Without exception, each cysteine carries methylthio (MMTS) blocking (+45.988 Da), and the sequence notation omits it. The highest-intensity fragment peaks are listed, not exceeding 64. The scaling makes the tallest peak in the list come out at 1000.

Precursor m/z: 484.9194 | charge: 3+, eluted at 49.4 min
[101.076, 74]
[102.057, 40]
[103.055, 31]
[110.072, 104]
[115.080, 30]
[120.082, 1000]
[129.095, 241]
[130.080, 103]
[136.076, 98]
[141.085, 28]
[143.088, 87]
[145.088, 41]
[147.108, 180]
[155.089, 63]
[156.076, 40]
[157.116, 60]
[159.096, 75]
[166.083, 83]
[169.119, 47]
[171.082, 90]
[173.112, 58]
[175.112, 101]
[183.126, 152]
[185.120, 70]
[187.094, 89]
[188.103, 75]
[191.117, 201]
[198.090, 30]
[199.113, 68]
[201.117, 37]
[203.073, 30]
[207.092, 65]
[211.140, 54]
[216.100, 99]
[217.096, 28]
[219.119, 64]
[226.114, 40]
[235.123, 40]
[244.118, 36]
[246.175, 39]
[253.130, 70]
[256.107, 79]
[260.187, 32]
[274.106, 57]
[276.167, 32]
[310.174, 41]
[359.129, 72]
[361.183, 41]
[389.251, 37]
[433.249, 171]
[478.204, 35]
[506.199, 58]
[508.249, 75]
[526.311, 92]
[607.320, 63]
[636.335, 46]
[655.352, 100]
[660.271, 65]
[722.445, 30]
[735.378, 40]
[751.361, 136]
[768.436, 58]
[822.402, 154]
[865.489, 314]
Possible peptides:
- NTADSVPLEHITR, very strong, 99%
Mass error: -0.3 ppm
Bonds covered: 7 of 12
Measured neutral mass: 1451.736 Da
Stretches of unproven order: N1-T2, A3-V6, T12-R13
Peak labels:
[101.076, 74] <unassigned>
[102.057, 40] <unassigned>
[103.055, 31] <unassigned>
[110.072, 104] <imm H>
[115.080, 30] <unassigned>
[120.082, 1000] <unassigned>
[129.095, 241] <unassigned>
[130.080, 103] <unassigned>
[136.076, 98] <unassigned>
[141.085, 28] <unassigned>
[143.088, 87] <unassigned>
[145.088, 41] <unassigned>
[147.108, 180] <unassigned>
[155.089, 63] <unassigned>
[156.076, 40] <unassigned>
[157.116, 60] <unassigned>
[159.096, 75] <unassigned>
[166.083, 83] <unassigned>
[169.119, 47] <unassigned>
[171.082, 90] <unassigned>
[173.112, 58] <unassigned>
[175.112, 101] <unassigned>
[183.126, 152] <unassigned>
[185.120, 70] <unassigned>
[187.094, 89] <unassigned>
[188.103, 75] <a(2)>
[191.117, 201] <unassigned>
[198.090, 30] <b(2)-H2O>
[199.113, 68] <unassigned>
[201.117, 37] <unassigned>
[203.073, 30] <unassigned>
[207.092, 65] <unassigned>
[211.140, 54] <unassigned>
[216.100, 99] <b(2)>
[217.096, 28] <unassigned>
[219.119, 64] <unassigned>
[226.114, 40] <unassigned>
[235.123, 40] <unassigned>
[244.118, 36] <unassigned>
[246.175, 39] <unassigned>
[253.130, 70] <unassigned>
[256.107, 79] <unassigned>
[260.187, 32] <unassigned>
[274.106, 57] <unassigned>
[276.167, 32] <y(2)>
[310.174, 41] <unassigned>
[359.129, 72] <unassigned>
[361.183, 41] <unassigned>
[389.251, 37] <y(3)>
[433.249, 171] <y(7)++>
[478.204, 35] <unassigned>
[506.199, 58] <unassigned>
[508.249, 75] <unassigned>
[526.311, 92] <y(4)>
[607.320, 63] <unassigned>
[636.335, 46] <unassigned>
[655.352, 100] <y(5)>
[660.271, 65] <unassigned>
[722.445, 30] <unassigned>
[735.378, 40] <unassigned>
[751.361, 136] <unassigned>
[768.436, 58] <y(6)>
[822.402, 154] <unassigned>
[865.489, 314] <y(7)>

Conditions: The biological material was derived from Solanum tuberosum. Recorded for this sample: material: tuber tissue. The digestion used trypsin. Acquired on Q Exactive.